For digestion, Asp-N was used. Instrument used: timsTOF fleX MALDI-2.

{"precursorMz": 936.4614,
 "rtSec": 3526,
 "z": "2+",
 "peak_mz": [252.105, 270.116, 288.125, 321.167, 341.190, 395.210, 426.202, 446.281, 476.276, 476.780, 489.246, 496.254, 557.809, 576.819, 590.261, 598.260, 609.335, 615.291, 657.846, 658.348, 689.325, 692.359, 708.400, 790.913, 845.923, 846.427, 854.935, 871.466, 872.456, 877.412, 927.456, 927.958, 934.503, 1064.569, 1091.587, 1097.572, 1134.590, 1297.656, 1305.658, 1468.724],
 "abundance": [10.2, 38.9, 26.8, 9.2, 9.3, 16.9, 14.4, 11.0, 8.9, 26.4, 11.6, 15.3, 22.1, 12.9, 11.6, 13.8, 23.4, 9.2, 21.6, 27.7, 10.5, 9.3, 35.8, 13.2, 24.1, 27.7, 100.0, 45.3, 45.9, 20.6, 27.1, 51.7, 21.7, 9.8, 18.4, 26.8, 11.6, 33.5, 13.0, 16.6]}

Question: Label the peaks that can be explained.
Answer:
y3: 395.21
y4: 496.25
y5: 609.34
y6: 708.40
y7: 871.47
y9²⁺: 557.81
y11²⁺: 657.85
b16²⁺: 845.92
y9-NH3: 1097.57
y11-NH3: 1297.66
y13-NH3: 1468.72
b5-H2O: 426.20
prec-H2O²⁺: 927.46
prec-NH3²⁺: 927.96
y11²⁺ 13C: 658.35
b16²⁺ 13C: 846.43

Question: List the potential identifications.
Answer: ESAVGNAESRYVLTGRY
Reliability: 0.99
Could also be: nothing close